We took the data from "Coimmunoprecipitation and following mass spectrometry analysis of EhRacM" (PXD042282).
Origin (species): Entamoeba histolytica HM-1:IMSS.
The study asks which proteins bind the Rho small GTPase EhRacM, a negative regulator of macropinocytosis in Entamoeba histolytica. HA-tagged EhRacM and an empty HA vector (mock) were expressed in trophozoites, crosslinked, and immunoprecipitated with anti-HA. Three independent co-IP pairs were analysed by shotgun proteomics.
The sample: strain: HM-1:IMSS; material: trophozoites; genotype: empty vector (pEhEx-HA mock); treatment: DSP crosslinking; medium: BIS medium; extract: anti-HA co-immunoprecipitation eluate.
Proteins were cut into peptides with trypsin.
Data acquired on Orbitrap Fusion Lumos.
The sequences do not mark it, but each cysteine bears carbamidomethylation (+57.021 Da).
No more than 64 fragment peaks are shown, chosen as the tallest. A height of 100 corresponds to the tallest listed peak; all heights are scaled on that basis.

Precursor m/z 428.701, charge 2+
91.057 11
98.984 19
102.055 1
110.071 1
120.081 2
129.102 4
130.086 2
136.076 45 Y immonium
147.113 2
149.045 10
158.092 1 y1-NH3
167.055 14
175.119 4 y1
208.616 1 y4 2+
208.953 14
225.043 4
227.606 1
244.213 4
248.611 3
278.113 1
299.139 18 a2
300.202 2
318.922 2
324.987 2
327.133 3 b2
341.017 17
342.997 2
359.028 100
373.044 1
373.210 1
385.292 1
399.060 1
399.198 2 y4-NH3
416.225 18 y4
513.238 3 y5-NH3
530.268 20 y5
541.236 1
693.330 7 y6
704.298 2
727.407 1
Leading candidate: YYNPSGR
Est. probability: 99%
Chemical formula: C38H53N11O12
Explained intensity: 35%
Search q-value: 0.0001
Order not fixed by the main ion series: P4-G6